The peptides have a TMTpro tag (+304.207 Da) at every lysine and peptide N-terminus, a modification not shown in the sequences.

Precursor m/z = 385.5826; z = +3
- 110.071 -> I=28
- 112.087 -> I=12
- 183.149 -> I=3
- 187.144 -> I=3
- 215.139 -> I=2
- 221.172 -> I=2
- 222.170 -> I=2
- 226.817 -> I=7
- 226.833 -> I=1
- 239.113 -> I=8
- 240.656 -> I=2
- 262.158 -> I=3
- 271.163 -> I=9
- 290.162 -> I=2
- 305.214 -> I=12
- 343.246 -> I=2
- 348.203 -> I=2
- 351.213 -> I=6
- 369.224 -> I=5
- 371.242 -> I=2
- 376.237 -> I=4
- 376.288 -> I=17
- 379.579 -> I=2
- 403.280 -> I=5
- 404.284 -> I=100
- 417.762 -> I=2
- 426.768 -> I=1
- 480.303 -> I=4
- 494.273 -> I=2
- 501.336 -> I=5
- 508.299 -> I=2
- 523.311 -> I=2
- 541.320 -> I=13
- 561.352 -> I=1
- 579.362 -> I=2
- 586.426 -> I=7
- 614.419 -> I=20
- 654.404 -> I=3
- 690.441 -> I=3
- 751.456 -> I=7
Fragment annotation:
* 541.320 = y4
* 271.163 = y4²⁺
* 654.404 = y5 +L
* 751.456 = y6 +P
* 404.284 = b1 +V
* 501.336 = b2 +P
* 614.419 = b3 +L
* 523.311 = y4-H2O
* 262.158 = y4-H2O²⁺
* 376.288 = a1
* 586.426 = a3
* 379.579 = p-H2O³⁺
* 112.087 = R-NH3 immonium
* 305.214 = tag ion
Proposed peptide: VPLVRE(-18.01)R
Assignment confidence: moderate

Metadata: Protein cleavage by trypsin. Data were collected on Orbitrap Fusion Lumos.